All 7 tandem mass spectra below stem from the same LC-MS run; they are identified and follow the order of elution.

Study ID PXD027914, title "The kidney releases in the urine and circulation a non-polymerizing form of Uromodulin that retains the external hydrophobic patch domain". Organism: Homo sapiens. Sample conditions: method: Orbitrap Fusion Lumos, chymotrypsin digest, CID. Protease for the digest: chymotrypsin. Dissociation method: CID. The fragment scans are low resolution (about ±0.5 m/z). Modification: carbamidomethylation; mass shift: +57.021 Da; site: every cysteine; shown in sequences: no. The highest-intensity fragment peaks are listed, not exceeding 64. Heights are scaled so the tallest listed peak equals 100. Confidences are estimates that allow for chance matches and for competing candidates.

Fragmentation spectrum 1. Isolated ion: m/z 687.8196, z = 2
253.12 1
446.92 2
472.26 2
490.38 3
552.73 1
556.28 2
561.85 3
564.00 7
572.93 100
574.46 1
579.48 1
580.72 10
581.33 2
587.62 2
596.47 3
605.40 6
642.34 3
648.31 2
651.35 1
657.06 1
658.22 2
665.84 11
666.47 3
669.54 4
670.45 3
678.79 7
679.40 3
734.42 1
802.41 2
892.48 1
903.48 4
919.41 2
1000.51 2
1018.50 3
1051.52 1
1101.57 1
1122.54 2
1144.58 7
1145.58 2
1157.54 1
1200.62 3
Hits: {"TEPGAGQTHTAASF": "firm, 99%"}
Precursor mass error: +2.5 ppm
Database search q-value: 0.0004
Protein's organism: Homo sapiens
Assignments:
253.12 1 y2+
446.92 2 none
472.26 2 none
490.38 3 none
552.73 1 none
556.28 2 none
561.85 3 b12++
564.00 7 none
572.93 100 y12++
574.46 1 none
579.48 1 none
580.72 10 none
581.33 2 none
587.62 2 none
596.47 3 none
605.40 6 b13++
642.34 3 none
648.31 2 none
651.35 1 none
657.06 1 none
658.22 2 none
665.84 11 none
666.47 3 none
669.54 4 none
670.45 3 none
678.79 7 p-H2O++
679.40 3 none
734.42 1 none
802.41 2 none
892.48 1 none
903.48 4 none
919.41 2 y9+
1000.51 2 none
1018.50 3 none
1051.52 1 b11+
1101.57 1 none
1122.54 2 b12+
1144.58 7 y12+
1145.58 2 y12+ 13C
1157.54 1 none
1200.62 3 none

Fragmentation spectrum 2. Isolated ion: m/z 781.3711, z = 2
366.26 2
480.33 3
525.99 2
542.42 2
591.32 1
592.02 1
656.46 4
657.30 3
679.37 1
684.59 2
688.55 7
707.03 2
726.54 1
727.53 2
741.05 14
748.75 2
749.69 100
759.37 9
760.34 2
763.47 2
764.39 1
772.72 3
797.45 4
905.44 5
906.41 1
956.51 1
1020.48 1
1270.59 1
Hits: {"RATVNPSAPRCM(ox)W": "good, 90%"}
Precursor mass error: -0.8 ppm
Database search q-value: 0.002
Protein's organism: Homo sapiens
Assignments:
366.26 2 none
480.33 3 none
525.99 2 none
542.42 2 none
591.32 1 none
592.02 1 none
656.46 4 none
657.30 3 none
679.37 1 none
684.59 2 none
688.55 7 none
707.03 2 none
726.54 1 none
727.53 2 none
741.05 14 none
748.75 2 none
749.69 100 none
759.37 9 none
760.34 2 none
763.47 2 none
764.39 1 none
772.72 3 none
797.45 4 b8+
905.44 5 y7-H2O+
906.41 1 none
956.51 1 none
1020.48 1 none
1270.59 1 none

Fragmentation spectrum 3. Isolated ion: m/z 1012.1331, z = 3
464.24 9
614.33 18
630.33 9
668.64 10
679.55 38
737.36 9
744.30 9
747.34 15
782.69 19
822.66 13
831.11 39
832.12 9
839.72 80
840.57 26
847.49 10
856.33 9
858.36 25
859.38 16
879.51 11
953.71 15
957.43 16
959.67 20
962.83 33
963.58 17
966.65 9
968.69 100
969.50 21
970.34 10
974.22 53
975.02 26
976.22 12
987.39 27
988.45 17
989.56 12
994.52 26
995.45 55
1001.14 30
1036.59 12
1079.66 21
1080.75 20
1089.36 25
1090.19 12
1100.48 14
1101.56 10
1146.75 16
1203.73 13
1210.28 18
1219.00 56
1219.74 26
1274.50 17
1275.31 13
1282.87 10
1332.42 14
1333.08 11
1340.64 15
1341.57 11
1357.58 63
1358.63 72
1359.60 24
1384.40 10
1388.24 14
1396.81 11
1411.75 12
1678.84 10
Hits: {"DKQVQPRSPAEVNNNPCLENNGGCSHL": "good, 90%"}
Precursor mass error: -0.2 ppm
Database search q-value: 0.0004
Protein's organism: Homo sapiens
Assignments:
464.24 9 none
614.33 18 none
630.33 9 y6+
668.64 10 b12++
679.55 38 y12++
737.36 9 none
744.30 9 y7+
747.34 15 none
782.69 19 b14++
822.66 13 none
831.11 39 none
832.12 9 none
839.72 80 b15++
840.57 26 none
847.49 10 none
856.33 9 none
858.36 25 y8+
859.38 16 y8+ 13C
879.51 11 none
953.71 15 none
957.43 16 none
959.67 20 none
962.83 33 none
963.58 17 none
966.65 9 none
968.69 100 none
969.50 21 none
970.34 10 none
974.22 53 y26+++
975.02 26 none
976.22 12 none
987.39 27 y9+
988.45 17 y9+ 13C
989.56 12 none
994.52 26 none
995.45 55 none
1001.14 30 none
1036.59 12 b9+
1079.66 21 none
1080.75 20 none
1089.36 25 b19++
1090.19 12 none
1100.48 14 y10+
1101.56 10 y10+ 13C
1146.75 16 none
1203.73 13 none
1210.28 18 none
1219.00 56 y22++
1219.74 26 none
1274.50 17 none
1275.31 13 none
1282.87 10 y23++
1332.42 14 y24++
1333.08 11 none
1340.64 15 none
1341.57 11 none
1357.58 63 y12+
1358.63 72 none
1359.60 24 none
1384.40 10 none
1388.24 14 none
1396.81 11 none
1411.75 12 none
1678.84 10 none

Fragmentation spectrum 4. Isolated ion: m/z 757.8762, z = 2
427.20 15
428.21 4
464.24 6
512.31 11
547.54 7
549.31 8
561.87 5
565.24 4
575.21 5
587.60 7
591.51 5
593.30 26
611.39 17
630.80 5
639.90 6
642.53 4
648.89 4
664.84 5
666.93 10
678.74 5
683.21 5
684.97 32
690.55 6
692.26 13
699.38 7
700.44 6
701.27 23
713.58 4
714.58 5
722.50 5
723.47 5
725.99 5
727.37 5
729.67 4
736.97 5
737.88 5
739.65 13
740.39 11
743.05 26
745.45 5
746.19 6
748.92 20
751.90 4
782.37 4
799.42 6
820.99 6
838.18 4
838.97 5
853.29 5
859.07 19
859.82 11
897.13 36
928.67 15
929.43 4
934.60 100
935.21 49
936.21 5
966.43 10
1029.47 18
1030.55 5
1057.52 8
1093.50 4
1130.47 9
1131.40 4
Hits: {"SAAEVEEHLRSSSL": "good, 90%"}
Precursor mass error: +0.4 ppm
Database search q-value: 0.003
Protein's organism: Homo sapiens
Assignments:
427.20 15 b8++
428.21 4 none
464.24 6 none
512.31 11 none
547.54 7 none
549.31 8 y5+
561.87 5 none
565.24 4 none
575.21 5 none
587.60 7 none
591.51 5 none
593.30 26 none
611.39 17 none
630.80 5 none
639.90 6 none
642.53 4 none
648.89 4 none
664.84 5 none
666.93 10 none
678.74 5 none
683.21 5 none
684.97 32 none
690.55 6 none
692.26 13 none
699.38 7 none
700.44 6 none
701.27 23 none
713.58 4 none
714.58 5 none
722.50 5 none
723.47 5 none
725.99 5 none
727.37 5 none
729.67 4 none
736.97 5 none
737.88 5 none
739.65 13 none
740.39 11 none
743.05 26 none
745.45 5 none
746.19 6 none
748.92 20 p-H2O++
751.90 4 none
782.37 4 none
799.42 6 y7+
820.99 6 none
838.18 4 none
838.97 5 none
853.29 5 b8+
859.07 19 none
859.82 11 none
897.13 36 none
928.67 15 y8+
929.43 4 none
934.60 100 none
935.21 49 none
936.21 5 none
966.43 10 b9+
1029.47 18 none
1030.55 5 none
1057.52 8 y9+
1093.50 4 none
1130.47 9 none
1131.40 4 none

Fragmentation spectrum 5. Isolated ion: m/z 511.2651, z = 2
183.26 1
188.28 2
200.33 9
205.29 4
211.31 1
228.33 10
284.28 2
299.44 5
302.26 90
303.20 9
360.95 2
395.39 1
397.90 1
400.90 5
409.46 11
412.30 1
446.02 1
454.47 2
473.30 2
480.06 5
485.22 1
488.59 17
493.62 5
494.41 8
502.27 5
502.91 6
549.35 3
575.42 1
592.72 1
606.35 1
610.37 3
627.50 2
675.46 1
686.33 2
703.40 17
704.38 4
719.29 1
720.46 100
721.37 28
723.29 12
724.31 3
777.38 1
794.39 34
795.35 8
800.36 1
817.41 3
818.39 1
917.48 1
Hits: {"NLALHGNPW": "firm, 99%"}
Precursor mass error: +1.5 ppm
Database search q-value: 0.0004
Protein's organism: Homo sapiens
Assignments:
183.26 1 none
188.28 2 none
200.33 9 a2+
205.29 4 y1+
211.31 1 none
228.33 10 b2+
284.28 2 y2-H2O+
299.44 5 b3+
302.26 90 y2+
303.20 9 none
360.95 2 none
395.39 1 none
397.90 1 none
400.90 5 none
409.46 11 b8++
412.30 1 none
446.02 1 none
454.47 2 y8++
473.30 2 none
480.06 5 none
485.22 1 none
488.59 17 none
493.62 5 none
494.41 8 none
502.27 5 p-H2O++
502.91 6 none
549.35 3 b5+
575.42 1 none
592.72 1 none
606.35 1 none
610.37 3 y5+
627.50 2 none
675.46 1 none
686.33 2 none
703.40 17 b7-NH3+
704.38 4 b7-NH3+ 13C
719.29 1 none
720.46 100 b7+
721.37 28 b7+ 13C
723.29 12 y6+
724.31 3 y6+ 13C
777.38 1 none
794.39 34 y7+
795.35 8 y7+ 13C
800.36 1 none
817.41 3 b8+
818.39 1 b8+ 13C
917.48 1 none

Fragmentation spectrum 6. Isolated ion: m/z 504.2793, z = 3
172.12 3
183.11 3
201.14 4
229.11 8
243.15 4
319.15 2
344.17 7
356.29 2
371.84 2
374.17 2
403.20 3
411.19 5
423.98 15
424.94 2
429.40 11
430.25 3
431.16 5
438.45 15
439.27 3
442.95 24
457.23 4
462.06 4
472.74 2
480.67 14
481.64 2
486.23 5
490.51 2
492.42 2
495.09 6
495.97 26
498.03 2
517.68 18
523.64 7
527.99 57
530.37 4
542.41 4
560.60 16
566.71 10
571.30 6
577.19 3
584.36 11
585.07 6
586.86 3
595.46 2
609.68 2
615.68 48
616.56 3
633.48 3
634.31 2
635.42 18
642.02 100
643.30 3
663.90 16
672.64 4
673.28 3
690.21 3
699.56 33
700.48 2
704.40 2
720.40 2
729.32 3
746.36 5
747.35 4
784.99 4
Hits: {"LDDIGANLKPARDL": "firm, 99%"}
Precursor mass error: +0.6 ppm
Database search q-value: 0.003
Protein's organism: Homo sapiens
Assignments:
172.12 3 none
183.11 3 none
201.14 4 a2+
229.11 8 none
243.15 4 none
319.15 2 none
344.17 7 b3+
356.29 2 none
371.84 2 none
374.17 2 none
403.20 3 y3+
411.19 5 none
423.98 15 none
424.94 2 none
429.40 11 none
430.25 3 none
431.16 5 none
438.45 15 none
439.27 3 none
442.95 24 none
457.23 4 none
462.06 4 none
472.74 2 none
480.67 14 none
481.64 2 none
486.23 5 none
490.51 2 none
492.42 2 none
495.09 6 none
495.97 26 none
498.03 2 none
517.68 18 none
523.64 7 none
527.99 57 y10++
530.37 4 none
542.41 4 none
560.60 16 none
566.71 10 none
571.30 6 y5+
577.19 3 none
584.36 11 y11++
585.07 6 none
586.86 3 none
595.46 2 none
609.68 2 none
615.68 48 none
616.56 3 none
633.48 3 none
634.31 2 none
635.42 18 none
642.02 100 y12++
643.30 3 none
663.90 16 none
672.64 4 none
673.28 3 none
690.21 3 none
699.56 33 y6+ or y13++
700.48 2 none
704.40 2 none
720.40 2 none
729.32 3 none
746.36 5 none
747.35 4 none
784.99 4 none

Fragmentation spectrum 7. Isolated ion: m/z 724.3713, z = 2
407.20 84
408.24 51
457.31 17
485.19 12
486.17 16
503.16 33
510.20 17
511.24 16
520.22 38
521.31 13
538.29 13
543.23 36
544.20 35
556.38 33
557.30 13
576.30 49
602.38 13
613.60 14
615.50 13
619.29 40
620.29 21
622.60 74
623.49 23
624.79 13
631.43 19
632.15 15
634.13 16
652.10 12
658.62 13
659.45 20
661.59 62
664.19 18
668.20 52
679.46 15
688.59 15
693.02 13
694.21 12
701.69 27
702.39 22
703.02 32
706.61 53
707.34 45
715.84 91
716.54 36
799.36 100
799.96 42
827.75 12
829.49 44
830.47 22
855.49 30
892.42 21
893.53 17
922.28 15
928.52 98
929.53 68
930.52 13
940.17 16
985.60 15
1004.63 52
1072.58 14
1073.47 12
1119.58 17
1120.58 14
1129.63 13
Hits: {"(ac)-ASKKVCIVGSGNW": "good, 95%"}
Precursor mass error: -0.6 ppm
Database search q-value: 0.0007
Protein's organism: Homo sapiens
Assignments:
407.20 84 none
408.24 51 none
457.31 17 b4+
485.19 12 none
486.17 16 none
503.16 33 none
510.20 17 none
511.24 16 none
520.22 38 y5+
521.31 13 y5+ 13C
538.29 13 b5-H2O+
543.23 36 none
544.20 35 none
556.38 33 b5+
557.30 13 b5+ 13C
576.30 49 none
602.38 13 none
613.60 14 none
615.50 13 none
619.29 40 y6+
620.29 21 y6+ 13C
622.60 74 none
623.49 23 none
624.79 13 none
631.43 19 none
632.15 15 none
634.13 16 none
652.10 12 none
658.62 13 none
659.45 20 none
661.59 62 none
664.19 18 none
668.20 52 none
679.46 15 none
688.59 15 none
693.02 13 none
694.21 12 none
701.69 27 none
702.39 22 none
703.02 32 none
706.61 53 none
707.34 45 none
715.84 91 none
716.54 36 none
799.36 100 none
799.96 42 none
827.75 12 none
829.49 44 b7+
830.47 22 b7+ 13C
855.49 30 none
892.42 21 y8+
893.53 17 none
922.28 15 none
928.52 98 b8+
929.53 68 b8+ 13C
930.52 13 none
940.17 16 none
985.60 15 b9+
1004.63 52 none
1072.58 14 b10+
1073.47 12 none
1119.58 17 y10+
1120.58 14 y10+ 13C
1129.63 13 b11+